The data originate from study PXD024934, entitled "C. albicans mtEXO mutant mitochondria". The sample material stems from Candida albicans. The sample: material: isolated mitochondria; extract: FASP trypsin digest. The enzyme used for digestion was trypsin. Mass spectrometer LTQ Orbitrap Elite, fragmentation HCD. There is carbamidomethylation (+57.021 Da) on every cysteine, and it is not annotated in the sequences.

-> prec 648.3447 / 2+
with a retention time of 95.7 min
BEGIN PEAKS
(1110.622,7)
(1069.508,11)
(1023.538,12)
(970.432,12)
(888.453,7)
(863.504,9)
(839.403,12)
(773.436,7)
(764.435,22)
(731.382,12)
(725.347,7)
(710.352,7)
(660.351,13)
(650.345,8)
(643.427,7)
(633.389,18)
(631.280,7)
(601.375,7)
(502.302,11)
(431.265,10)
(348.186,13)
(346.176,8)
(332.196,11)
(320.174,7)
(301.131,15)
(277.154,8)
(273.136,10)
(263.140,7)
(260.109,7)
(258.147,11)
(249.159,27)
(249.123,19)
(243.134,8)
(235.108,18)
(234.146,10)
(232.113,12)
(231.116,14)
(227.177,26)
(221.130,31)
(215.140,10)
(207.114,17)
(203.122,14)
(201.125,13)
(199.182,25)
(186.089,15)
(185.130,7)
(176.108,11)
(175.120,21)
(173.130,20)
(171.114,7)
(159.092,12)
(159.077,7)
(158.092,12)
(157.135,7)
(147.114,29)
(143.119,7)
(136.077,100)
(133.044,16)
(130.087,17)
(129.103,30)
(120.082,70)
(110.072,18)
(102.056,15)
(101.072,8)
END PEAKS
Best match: ILVMEYVSGER, probability 90%
Modifications: none
Precursor error: +12.1 ppm
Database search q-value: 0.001
From protein: ABC1 atypical kinase-like domain-containing protein (CAALFM_C501490CA, A0A1D8PN63)
Species: Candida albicans
Precursor neutral mass: 1294.675 Da
Order taken from the database: Y6-E10
Ion assignments:
102.06  immonium E
136.08  immonium Y
158.09  y1-NH3
175.12  y1
199.18  a2
227.18  b2
710.35  y6
731.38  b6-H2O
839.40  y7
970.43  y8
1069.51  y9